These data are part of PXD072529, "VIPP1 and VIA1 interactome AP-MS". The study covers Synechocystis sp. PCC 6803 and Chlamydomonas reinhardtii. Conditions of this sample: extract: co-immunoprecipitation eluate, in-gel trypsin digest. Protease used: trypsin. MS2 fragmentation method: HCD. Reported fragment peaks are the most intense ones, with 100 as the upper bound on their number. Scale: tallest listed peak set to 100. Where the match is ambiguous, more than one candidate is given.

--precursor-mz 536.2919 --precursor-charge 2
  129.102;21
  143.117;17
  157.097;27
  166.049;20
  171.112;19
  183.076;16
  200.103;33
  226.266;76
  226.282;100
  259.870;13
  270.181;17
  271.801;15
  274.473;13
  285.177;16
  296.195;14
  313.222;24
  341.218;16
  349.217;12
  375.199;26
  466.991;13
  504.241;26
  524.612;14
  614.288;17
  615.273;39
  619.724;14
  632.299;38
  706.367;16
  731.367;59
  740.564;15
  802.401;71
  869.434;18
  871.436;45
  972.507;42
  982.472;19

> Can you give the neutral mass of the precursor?
Neutral mass = 2 × (m/z − 1.00728) = 1070.569 Da.

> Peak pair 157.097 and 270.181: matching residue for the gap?
Spacing 113.084 -> leucine or isoleucine (L/I), residue mass 113.084.

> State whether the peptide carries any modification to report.
No, there is none to report.

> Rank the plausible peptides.
VGLAVQEGNGK
Assignment confidence: confident, 99%

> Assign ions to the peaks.
m/z 375.199: y4
m/z 504.241: y5
m/z 632.299: y6
m/z 731.367: y7
m/z 802.401: y8
m/z 972.507: y10
m/z 157.097: b2
m/z 270.181: b3
m/z 341.218: b4
m/z 614.288: y6-H2O
m/z 615.273: y6-NH3
m/z 129.102: a2
m/z 313.222: a4
m/z 143.117: int. GL-CO
m/z 171.112: int. GL

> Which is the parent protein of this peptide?
Uncharacterized protein (CHLRE_17g734450v5, A8IW44, Chlamydomonas reinhardtii), residues 54 to 64.

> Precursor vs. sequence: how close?
Expected m/z 536.2933; deviation -2.6 ppm.

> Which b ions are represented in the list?
b2, b3 and b4.

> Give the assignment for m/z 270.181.
The ion observed at m/z 270.181 is b3. It represents the first 3 residues (VGL), charge 1+.